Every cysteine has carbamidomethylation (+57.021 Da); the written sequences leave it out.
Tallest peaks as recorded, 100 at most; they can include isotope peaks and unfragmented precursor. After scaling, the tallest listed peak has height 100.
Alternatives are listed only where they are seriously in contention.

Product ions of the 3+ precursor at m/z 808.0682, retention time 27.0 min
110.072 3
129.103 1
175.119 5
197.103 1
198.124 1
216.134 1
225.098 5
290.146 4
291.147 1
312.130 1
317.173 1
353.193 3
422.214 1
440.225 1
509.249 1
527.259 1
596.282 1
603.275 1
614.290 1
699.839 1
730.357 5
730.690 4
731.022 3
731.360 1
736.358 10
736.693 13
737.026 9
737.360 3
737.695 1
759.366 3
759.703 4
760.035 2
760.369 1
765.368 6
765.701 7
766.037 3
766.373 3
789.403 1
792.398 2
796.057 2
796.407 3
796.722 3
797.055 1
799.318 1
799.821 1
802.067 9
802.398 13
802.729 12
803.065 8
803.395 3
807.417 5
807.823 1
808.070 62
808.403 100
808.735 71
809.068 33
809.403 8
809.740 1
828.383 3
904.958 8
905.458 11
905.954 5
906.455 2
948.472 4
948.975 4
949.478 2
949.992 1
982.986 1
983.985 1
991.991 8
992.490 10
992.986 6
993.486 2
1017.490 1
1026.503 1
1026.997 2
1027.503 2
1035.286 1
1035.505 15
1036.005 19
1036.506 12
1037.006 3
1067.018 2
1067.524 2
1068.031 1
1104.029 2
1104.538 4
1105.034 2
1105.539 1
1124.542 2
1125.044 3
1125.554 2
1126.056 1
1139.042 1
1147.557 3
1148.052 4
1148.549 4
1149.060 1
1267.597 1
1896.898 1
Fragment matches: 175.119 = y1+ +R, 290.146 = y2+ +D, 603.275 = y5+ +PSE, 828.383 = y7+ +PQ, 792.398 = y13++, 904.958 = y15++ +PQ, 948.472 = y16++ +S, 991.991 = y17++ +S, 1035.505 = y18++ +S, 1104.029 = y19++ +H, 736.358 = y19+++, 1147.557 = y20++ +S, 765.368 = y20+++, 216.134 = b2+ +KS, 353.193 = b3+ +H, 440.225 = b4+ +S, 527.259 = b5+ +S, 614.290 = b6+ +S, 1124.542 = b20++, 982.986 = y17-H2O++, 1026.503 = y18-H2O++, 1139.042 = y20-NH3++, 198.124 = b2-H2O+, 422.214 = b4-H2O+, 509.249 = b5-H2O+, 596.282 = b6-H2O+, 789.403 = b14-NH3++, 949.992 = b17-H2O++, 802.067 = parent-H2O+++, 808.070 = parent+++, 197.103 = internal SH-CO, 225.098 = internal SH, 312.130 = internal SHS, 110.072 = Imm-H, 291.147 = y2+ isotope, 736.693 = y19+++ isotope, 737.026 = y19+++ 2nd isotope, 737.360 = y19+++ 3rd isotope, 765.701 = y20+++ isotope, 766.037 = y20+++ 2nd isotope, 766.373 = y20+++ 3rd isotope, 802.398 = parent-H2O+++ isotope, 802.729 = parent-H2O+++ 2nd isotope, 803.065 = parent-H2O+++ 3rd isotope, 808.403 = parent+++ isotope, 808.735 = parent+++ 2nd isotope, 809.068 = parent+++ 3rd isotope, 905.458 = y15++ isotope, 905.954 = y15++ 2nd isotope, 906.455 = y15++ 3rd isotope, 948.975 = y16++ isotope, 949.478 = y16++ 2nd isotope, 992.490 = y17++ isotope, 992.986 = y17++ 2nd isotope, 993.486 = y17++ 3rd isotope, 1026.997 = y18-H2O++ isotope, 1027.503 = y18-H2O++ 2nd isotope, 1036.005 = y18++ isotope, 1036.506 = y18++ 2nd isotope, 1037.006 = y18++ 3rd isotope, 1104.538 = y19++ isotope, 1105.034 = y19++ 2nd isotope, 1105.539 = y19++ 3rd isotope, 1125.044 = b20++ isotope, 1125.554 = b20++ 2nd isotope, 1126.056 = b20++ 3rd isotope, 1148.052 = y20++ isotope, 1148.549 = y20++ 2nd isotope, 1149.060 = y20++ 3rd isotope
Best hit: KSHSSSPQSVLWNRPQPSEDR
Probability correct: 99%
Not ruled out: none
Molecular formula: C102H160N34O35
Calculated mass: 2421.1785 Da
Error: +1.7 ppm
Explained intensity: 90%
Cleavages seen: 11 of 20
Organism: Homo sapiens
Observed mass: 2421.183 Da

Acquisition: Derived from Homo sapiens. Digest: trypsin. The spectra were recorded with HCD fragmentation.